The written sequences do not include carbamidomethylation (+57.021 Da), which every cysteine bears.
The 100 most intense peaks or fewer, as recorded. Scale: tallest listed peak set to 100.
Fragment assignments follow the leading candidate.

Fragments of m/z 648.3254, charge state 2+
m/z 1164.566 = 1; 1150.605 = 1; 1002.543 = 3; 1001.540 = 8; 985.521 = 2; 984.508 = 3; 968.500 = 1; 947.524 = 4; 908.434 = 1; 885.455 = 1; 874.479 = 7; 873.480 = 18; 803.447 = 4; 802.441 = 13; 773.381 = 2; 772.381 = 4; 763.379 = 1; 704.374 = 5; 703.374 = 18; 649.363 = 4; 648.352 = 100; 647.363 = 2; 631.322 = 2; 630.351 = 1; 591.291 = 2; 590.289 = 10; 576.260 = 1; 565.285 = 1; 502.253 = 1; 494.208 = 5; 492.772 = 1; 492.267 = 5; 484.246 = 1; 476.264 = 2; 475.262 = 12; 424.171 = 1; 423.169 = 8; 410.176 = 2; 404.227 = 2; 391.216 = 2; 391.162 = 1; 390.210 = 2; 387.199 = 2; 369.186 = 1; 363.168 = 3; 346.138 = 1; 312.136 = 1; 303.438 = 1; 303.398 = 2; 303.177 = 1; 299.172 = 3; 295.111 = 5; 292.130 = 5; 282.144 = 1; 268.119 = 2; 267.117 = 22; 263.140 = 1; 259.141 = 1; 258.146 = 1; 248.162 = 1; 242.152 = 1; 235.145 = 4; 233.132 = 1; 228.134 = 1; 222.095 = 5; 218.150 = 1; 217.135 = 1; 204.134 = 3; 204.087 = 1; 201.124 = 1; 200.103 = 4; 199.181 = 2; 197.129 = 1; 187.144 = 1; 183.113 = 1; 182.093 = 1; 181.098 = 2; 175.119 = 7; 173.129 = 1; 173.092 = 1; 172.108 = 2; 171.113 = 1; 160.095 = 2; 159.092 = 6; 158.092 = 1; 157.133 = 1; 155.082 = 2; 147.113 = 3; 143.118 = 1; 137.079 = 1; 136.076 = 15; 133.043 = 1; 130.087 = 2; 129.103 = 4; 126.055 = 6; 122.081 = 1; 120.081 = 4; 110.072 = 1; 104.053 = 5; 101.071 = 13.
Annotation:
101.071  immonium Q
104.053  immonium M
136.076  immonium Y
137.079  immonium Y 13C
143.118  AV-CO internal
155.082  AT-H2O internal
158.092  y1-NH3
171.113  AV internal
172.108  QA-CO internal
173.092  AT internal
175.119  y1
200.103  QA internal
267.117  a2
268.119  a2 13C
292.130  YQ internal
295.111  b2
299.172  QAV internal
303.177  y2
363.168  YQA internal
387.199  y3-NH3
404.227  y3
423.169  b3
424.171  b3 13C
475.262  y4
476.264  y4 13C
492.267  y9-H2O^2+
492.772  y9-H2O^2+ 13C
494.208  b4
590.289  y5
591.291  y5 13C
703.374  y6
704.374  y6 13C
802.441  y7
803.447  y7 13C
873.480  y8
874.479  y8 13C
984.508  y9-NH3
1001.540  y9
1002.543  y9 13C
Peptide call: MYQAVLDATQR
How sure: 0.99
Modified residues: none | Chemical formula: C55H90N16O18S | Theoretical neutral mass: 1294.6340 Da | Precursor error: +1.8 ppm | Backbone bonds with an ion: 9 of 10 | Species: Mus musculus

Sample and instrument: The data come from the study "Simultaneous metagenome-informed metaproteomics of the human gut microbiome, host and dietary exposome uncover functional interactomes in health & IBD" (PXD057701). The study covers Homo sapiens and Mus musculus. The enzyme used for digestion was trypsin. The peptide ions were fragmented by HCD.